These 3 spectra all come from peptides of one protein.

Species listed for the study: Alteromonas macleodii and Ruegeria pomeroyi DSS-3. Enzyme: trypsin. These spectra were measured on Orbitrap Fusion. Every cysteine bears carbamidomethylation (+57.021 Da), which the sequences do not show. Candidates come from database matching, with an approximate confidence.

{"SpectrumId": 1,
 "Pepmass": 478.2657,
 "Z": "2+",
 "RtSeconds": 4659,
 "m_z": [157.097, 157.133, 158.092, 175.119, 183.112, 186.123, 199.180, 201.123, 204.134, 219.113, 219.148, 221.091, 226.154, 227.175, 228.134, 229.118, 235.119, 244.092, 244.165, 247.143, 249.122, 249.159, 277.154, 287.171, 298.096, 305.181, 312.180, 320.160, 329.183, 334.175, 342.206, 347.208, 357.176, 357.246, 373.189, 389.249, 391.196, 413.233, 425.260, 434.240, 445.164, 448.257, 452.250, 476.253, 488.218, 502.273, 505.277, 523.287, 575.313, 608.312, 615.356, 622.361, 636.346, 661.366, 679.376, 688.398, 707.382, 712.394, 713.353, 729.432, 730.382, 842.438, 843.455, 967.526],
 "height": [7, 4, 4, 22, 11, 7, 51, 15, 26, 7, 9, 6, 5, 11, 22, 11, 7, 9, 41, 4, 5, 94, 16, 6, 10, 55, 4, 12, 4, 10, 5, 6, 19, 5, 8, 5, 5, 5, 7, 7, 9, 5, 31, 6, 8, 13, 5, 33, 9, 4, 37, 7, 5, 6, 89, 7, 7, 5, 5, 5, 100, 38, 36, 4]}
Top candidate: IYGVAFTGK, probability 99%
Fragment assignments:
249.159  a2
679.376  y7
305.181  y3
842.438  y8
523.287  y5
452.250  y4
204.134  y2
228.134  GVA internal
277.154  b2
320.160  YGV internal
334.175  b3
434.240  y4-H2O
157.097  GV internal
186.123  y2-H2O
219.113  AF internal
287.171  y3-H2O
221.091  YG internal
661.366  y7-H2O
249.122  FT internal
505.277  y5-H2O
391.196  YGVA internal

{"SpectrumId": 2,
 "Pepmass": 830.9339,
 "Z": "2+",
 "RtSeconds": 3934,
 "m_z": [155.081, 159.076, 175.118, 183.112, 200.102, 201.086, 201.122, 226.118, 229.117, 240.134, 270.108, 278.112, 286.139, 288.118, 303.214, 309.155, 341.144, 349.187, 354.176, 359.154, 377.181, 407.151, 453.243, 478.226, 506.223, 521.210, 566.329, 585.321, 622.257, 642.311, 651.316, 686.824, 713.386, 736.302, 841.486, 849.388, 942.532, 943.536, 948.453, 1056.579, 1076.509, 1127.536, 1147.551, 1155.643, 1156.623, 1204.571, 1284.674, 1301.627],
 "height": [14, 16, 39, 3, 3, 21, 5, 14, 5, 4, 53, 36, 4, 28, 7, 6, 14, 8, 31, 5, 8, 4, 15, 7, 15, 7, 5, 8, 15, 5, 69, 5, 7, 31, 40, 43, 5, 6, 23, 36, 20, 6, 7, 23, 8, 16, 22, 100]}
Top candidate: GGYVEVNTPQVVDRK, probability 99%
Fragment assignments:
841.486  y7
278.112  b3
1056.579  y9
1155.643  y10
1284.674  y11
506.223  b5
377.181  b4
349.187  a4
478.226  a5
303.214  y2
1127.536  b11-NH3
942.532  y8
Likely also present: GTEAPGAQVLNTCADR (2+, m/z 830.39): b2 159.076, y1 175.118, b3 288.118, b4 359.154, y4 521.210, y5 622.257, y6 736.302, y7 849.388, y8 948.453, y9 1076.509, y10 1147.551, y11 1204.571, y12 1301.627

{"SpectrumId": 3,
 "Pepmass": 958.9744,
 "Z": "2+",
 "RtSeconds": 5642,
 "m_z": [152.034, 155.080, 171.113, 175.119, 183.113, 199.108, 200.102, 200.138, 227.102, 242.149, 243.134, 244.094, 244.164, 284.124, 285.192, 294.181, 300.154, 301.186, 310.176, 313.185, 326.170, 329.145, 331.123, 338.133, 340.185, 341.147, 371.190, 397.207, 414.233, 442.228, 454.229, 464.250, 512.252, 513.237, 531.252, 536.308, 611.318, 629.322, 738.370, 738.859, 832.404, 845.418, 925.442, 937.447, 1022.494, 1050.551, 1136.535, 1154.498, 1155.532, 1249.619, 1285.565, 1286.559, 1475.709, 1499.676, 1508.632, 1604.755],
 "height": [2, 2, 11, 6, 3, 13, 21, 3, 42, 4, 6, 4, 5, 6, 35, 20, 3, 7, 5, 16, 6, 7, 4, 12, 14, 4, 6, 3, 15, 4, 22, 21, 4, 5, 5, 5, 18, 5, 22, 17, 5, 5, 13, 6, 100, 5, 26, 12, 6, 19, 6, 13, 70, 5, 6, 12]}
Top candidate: AAGIEPELNPGEGAFYGPK, probability 99%
Fragment assignments:
1022.494  y10
1475.709  y14
227.102  EP internal
285.192  a4
1136.535  y11
454.229  PELN internal
200.102  b3
464.250  y4
1249.619  y12
611.318  y5
313.185  b4
414.233  a5
340.185  IEP internal
925.442  y9
199.108  EP-CO internal
1604.755  y15
171.113  GI internal
301.186  y3
243.134  IE internal
284.124  PGE internal
371.190  AGIE internal
244.164  y2
242.149  AGI internal
341.147  PGEG internal
442.228  b5
244.094  GEG internal
397.207  GIEP internal
300.154  GIE internal
155.080  PG internal

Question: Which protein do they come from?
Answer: Threonine--tRNA ligase (thrS, Q5LTX8, Ruegeria pomeroyi).

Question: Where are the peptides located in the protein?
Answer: IYGVAFTGK (222-230), GGYVEVNTPQVVDRK (292-306), AAGIEPELNPGEGAFYGPK (457-475).

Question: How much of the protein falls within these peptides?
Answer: A total of 43 of 648 residues (7%).